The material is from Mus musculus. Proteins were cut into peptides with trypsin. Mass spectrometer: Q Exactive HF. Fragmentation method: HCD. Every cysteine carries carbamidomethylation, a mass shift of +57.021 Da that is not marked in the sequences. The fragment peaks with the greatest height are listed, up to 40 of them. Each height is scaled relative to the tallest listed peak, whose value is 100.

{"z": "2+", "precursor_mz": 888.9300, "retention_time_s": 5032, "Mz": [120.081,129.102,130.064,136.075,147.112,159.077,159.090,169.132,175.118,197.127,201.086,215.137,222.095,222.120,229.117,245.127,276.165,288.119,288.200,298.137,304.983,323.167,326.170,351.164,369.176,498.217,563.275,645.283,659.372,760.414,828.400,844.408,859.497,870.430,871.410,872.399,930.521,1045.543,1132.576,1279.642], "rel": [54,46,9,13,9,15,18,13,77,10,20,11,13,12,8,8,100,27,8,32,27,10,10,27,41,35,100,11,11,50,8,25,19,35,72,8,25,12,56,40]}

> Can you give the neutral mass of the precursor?
It is 1775.845 Da, since (m/z − 1.00728) × 2 gives that value.

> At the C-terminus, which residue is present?
Arginine [R].

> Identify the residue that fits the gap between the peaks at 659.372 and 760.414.
The interval measures 101.042 and matches threonine (T), residue mass 101.048.

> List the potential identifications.
(-17.03)-QVSAEFSDAVTEEILR (confidence 0.99)

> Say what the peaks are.
y1 175.118
y2 288.200
y5 659.372
y6 760.414
y8 930.521
y9 1045.543
y10 1132.576
y11 1279.642
b3 298.137
b4 369.176
b5 498.217
b6 645.283
b4-H2O 351.164
internal-SA 159.077
internal-AE 201.086
internal-SAE 288.119
immonium F 120.081

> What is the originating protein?
Prolyl 3-hydroxylase OGFOD1 (Ogfod1, Q3U0K8), residues 21 to 36.

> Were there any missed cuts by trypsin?
Missed sites: 0.